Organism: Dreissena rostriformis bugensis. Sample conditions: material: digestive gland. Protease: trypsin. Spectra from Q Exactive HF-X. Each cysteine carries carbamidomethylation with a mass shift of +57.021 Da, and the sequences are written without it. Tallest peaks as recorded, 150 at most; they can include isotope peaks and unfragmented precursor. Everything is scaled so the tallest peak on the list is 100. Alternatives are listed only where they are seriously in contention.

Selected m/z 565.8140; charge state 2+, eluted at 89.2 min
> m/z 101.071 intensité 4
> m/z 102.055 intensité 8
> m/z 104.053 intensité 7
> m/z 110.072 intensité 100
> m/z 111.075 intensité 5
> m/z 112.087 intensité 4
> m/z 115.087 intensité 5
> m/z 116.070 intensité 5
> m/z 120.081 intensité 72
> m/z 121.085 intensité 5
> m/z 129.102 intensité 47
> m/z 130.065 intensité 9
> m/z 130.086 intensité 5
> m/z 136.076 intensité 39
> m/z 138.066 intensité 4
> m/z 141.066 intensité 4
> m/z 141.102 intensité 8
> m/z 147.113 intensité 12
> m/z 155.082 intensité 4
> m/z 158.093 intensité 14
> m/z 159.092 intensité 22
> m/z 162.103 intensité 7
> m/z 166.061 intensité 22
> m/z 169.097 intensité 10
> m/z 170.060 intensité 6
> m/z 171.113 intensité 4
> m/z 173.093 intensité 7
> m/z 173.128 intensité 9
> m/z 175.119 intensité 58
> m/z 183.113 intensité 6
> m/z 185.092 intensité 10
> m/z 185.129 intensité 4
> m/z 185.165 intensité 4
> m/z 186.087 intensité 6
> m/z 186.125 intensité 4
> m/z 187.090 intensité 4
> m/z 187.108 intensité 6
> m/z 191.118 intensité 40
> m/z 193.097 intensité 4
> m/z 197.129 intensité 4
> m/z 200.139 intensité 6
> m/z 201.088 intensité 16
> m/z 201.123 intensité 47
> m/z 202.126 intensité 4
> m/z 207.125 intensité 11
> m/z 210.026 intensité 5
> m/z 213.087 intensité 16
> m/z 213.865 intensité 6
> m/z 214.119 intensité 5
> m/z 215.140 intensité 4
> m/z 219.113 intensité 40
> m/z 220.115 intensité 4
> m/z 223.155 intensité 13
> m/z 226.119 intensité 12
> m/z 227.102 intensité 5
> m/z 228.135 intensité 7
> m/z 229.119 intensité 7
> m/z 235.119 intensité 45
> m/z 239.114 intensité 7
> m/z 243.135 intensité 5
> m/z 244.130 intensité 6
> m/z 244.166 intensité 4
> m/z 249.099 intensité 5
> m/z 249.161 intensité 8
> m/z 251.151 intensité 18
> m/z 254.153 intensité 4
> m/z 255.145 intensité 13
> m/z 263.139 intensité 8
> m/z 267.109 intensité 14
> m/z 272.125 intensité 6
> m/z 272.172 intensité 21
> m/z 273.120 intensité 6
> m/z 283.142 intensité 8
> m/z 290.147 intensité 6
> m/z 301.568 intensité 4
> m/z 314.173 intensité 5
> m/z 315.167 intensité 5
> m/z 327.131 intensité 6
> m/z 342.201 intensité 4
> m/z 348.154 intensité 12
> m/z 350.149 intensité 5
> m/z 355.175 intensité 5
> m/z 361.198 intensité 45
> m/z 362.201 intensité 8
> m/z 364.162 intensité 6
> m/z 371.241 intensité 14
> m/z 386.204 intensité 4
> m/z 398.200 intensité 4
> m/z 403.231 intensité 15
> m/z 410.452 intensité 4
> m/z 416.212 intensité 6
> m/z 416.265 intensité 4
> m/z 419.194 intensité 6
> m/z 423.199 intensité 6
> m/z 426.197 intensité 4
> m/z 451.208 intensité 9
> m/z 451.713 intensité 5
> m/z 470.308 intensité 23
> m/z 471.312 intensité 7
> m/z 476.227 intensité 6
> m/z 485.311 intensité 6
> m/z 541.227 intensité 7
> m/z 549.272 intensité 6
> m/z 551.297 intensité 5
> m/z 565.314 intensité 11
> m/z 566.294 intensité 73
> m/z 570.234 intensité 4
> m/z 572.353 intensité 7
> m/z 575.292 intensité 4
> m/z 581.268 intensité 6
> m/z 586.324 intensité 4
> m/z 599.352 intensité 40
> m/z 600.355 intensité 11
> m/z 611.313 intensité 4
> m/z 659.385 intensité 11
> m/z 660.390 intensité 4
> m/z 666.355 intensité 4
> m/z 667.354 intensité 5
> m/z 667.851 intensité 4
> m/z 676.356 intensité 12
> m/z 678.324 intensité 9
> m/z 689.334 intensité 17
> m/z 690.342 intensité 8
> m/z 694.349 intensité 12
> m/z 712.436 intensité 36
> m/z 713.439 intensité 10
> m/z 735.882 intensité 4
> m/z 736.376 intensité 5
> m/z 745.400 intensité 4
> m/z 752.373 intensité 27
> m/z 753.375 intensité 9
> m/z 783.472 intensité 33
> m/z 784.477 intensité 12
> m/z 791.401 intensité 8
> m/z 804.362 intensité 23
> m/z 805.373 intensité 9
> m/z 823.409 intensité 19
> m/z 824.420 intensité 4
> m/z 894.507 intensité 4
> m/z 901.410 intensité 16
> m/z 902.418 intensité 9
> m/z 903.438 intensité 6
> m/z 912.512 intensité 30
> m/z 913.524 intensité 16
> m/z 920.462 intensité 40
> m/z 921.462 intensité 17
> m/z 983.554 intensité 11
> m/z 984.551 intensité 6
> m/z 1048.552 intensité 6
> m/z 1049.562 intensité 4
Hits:
1) FAEALEVVPR: high, 99%
Chemical formula: C52H83N13O15 | Error: +0.3 ppm | Observed mass: 1129.613 Da | Stretches of unproven order: none
Peak assignments: 102.055 imm. E; 112.087 imm. R-NH3; 120.081 imm. F; 121.085 imm. F+i; 158.093 y1-NH3; 175.119 y1; 191.118 a2; 219.113 b2; 220.115 b2+i; 255.145 y2-NH3; 272.125 internal AEA; 272.172 y2; 314.173 internal EAL; 342.201 internal LEV; 348.154 b3; 371.241 y3; 419.194 b4; 470.308 y4; 471.312 y4+i; 599.352 y5; 600.355 y5+i; 712.436 y6; 713.439 y6+i; 783.472 y7; 784.477 y7+i; 894.507 y8-H2O; 912.512 y8; 983.554 y9; 984.551 y9+i